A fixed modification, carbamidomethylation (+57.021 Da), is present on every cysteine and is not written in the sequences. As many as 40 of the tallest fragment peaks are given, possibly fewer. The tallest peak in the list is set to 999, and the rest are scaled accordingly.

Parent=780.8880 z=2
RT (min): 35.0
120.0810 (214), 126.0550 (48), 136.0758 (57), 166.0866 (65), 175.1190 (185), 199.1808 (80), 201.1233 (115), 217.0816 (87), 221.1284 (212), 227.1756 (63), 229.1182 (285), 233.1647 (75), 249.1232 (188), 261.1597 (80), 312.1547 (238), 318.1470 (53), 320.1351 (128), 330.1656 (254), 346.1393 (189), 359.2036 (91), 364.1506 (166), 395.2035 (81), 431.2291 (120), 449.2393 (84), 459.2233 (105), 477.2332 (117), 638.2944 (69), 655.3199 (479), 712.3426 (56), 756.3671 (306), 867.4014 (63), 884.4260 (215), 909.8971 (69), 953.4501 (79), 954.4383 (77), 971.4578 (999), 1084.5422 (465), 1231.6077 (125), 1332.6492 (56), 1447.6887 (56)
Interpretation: IDTFLSQTPYGYR (prob. 0.99)
Modifications: none
Formula: C72H105N17O22
Theoretical neutral mass: 1559.7620 Da
Error: -0.4 ppm
Share of listed intensity explained: 89%
From protein: Glutaminyl-peptide cyclotransferase (QPCT, Q16769)
Taxon: Homo sapiens
Order taken from the database: P9-Y10, G11-Y12
Peak labels: 175.1190 = y1, 395.2035 = y3, 655.3199 = y5, 756.3671 = y6, 884.4260 = y7, 971.4578 = y8, 1084.5422 = y9, 1231.6077 = y10, 1332.6492 = y11, 1447.6887 = y12, 229.1182 = b2, 330.1656 = b3, 477.2332 = b4, 638.2944 = y5-17, 867.4014 = y7-17, 953.4501 = y8-18, 954.4383 = y8-17, 312.1547 = b3-18, 459.2233 = b4-18, 201.1233 = a2, 449.2393 = a4, 217.0816 = internal DT, 221.1284 = internal TF-28, 233.1647 = internal FL-28, 249.1232 = internal TF, 261.1597 = internal FL, 318.1470 = internal PYG, 346.1393 = internal DTF-18, 364.1506 = internal DTF, 120.0810 = imm(F), 136.0758 = imm(Y)

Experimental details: The biological material was derived from Homo sapiens. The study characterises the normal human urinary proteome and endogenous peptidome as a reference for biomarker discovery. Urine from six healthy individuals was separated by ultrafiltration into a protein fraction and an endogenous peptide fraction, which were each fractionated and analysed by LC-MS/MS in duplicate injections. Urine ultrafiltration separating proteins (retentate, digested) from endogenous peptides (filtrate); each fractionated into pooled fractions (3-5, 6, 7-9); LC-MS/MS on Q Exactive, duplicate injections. Conditions of this sample: material: urine; clinical group: healthy; extract: protein fraction (ultrafiltration retentate, digested); fraction: fraction 3-5; method: LC-MS/MS, Q Exactive. Fragmentation used: HCD.